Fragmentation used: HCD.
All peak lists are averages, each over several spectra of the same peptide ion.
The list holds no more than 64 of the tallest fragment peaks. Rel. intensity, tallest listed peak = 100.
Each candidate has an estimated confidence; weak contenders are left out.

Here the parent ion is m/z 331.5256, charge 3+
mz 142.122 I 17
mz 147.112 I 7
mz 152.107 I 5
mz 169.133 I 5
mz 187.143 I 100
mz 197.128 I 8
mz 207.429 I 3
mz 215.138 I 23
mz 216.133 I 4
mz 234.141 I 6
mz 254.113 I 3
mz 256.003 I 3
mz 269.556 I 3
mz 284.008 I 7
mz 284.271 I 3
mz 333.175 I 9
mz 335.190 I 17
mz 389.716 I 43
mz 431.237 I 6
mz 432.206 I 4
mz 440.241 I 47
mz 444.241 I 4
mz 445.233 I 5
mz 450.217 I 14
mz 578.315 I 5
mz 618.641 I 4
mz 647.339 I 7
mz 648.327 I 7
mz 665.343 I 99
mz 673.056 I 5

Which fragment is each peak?
147.112 -> y1; 187.143 -> a2; 197.128 -> b2-H2O; 215.138 -> b2; 216.133 -> y2-H2O; 234.141 -> y2; 333.175 -> y6 2+; 335.190 -> y3; 389.716 -> y7 2+; 431.237 -> y8-H2O 2+; 432.206 -> y4-H2O; 440.241 -> y8 2+; 444.241 -> internal ISKD; 450.217 -> y4; 578.315 -> y5; 665.343 -> y6

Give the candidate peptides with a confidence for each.
LTISKDTSK (confidence 99%)

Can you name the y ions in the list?
y1, y2, y3, y4, y5, y6, y7 and y8.